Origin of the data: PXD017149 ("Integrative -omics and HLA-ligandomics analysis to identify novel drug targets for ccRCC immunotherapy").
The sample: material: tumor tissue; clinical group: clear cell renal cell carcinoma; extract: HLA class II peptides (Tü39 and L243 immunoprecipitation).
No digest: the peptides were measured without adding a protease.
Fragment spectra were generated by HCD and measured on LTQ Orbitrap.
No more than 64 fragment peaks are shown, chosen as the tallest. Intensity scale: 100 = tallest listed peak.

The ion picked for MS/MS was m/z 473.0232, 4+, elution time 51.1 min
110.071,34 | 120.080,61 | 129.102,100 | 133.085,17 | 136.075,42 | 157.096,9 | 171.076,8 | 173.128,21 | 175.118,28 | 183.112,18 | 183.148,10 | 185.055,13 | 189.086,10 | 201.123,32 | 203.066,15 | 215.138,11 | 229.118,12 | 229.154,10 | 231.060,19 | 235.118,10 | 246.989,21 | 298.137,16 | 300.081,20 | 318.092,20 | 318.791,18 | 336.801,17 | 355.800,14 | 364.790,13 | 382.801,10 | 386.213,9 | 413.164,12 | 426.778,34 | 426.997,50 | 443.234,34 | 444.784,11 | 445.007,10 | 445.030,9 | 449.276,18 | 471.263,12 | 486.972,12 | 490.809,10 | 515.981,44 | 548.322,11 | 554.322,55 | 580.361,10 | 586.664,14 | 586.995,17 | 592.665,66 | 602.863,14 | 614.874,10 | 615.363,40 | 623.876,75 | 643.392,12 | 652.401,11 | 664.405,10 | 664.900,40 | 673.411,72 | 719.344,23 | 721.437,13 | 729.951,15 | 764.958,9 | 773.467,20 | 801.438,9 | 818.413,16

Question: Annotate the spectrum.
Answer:
120.080	imm F
175.118	y1
185.055	int. DS-H2O
201.123	a2
203.066	int. DS
229.118	b2
231.060	int. DD
300.081	int. DDS-H2O
318.092	int. DDS
413.164	b4-H2O
449.276	y11^3
486.972	y12^3
515.981	y13^3
554.322	y14^3
580.361	y9^2
592.665	y15^3
614.874	y10-H2O^2
615.363	y10-NH3^2
623.876	y10^2
664.405	y11-H2O^2
664.900	y11-NH3^2
673.411	y11^2
721.437	y12-NH3^2
729.951	y12^2
764.958	y13-NH3^2
773.467	y13^2

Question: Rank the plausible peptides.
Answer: LDDSLVSIFGNRRLKR, 0.99
Further peaks fit a co-eluting peptide: KSPEDLERLLPHKVFEGNRP [z=5] - y3 386.213, y4 443.234, y6 719.344, y7 818.413